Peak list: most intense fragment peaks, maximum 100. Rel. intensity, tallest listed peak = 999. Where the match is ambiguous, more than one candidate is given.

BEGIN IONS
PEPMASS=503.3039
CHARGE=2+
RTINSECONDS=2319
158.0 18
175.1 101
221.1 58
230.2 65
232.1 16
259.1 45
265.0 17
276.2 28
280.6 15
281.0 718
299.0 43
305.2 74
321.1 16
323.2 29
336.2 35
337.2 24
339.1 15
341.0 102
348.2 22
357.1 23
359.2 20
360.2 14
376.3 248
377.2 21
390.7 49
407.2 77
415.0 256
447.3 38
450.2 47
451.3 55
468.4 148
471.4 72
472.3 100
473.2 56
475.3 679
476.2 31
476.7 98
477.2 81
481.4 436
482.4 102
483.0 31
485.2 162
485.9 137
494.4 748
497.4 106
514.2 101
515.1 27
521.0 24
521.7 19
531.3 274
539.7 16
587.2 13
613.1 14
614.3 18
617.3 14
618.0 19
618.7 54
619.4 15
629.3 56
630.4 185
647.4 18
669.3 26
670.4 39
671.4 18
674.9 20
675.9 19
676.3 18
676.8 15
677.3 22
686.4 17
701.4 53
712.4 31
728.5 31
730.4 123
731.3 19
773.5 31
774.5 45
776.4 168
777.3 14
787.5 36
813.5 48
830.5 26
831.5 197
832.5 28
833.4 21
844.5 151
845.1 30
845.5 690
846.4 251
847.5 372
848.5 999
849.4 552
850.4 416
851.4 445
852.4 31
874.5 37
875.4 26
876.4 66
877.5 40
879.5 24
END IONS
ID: [TMTpro]-AVPGTTR
Chance of being right: 60%
Other possibilities: nothing close
Observed mass: 1004.593 Da
Fragment assignments: 175.1 -> y1, 259.1 -> y2-NH3, 276.2 -> y2, 348.2 -> a1, 359.2 -> y3-H2O, 376.3 -> b1, 377.2 -> y3, 447.3 -> a2, 475.3 -> b2, 476.2 -> b2 isotope, 494.4 -> p-H2O²⁺, 514.2 -> y5-NH3, 515.1 -> y5-NH3 isotope, 531.3 -> y5, 629.3 -> b4, 630.4 -> y6, 712.4 -> b5-H2O, 730.4 -> b5, 731.3 -> b5 isotope, 813.5 -> b6-H2O, 831.5 -> b6, 832.5 -> b6 isotope

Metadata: Source species: Streptomyces formicae. The sample: material: whole-cell biomass; medium: SFM agar; time: 5 days growth. Proteins were subjected to digestion with trypsin. Acquisition: CID on Orbitrap Eclipse. Fragment m/z values are accurate only to about 0.5.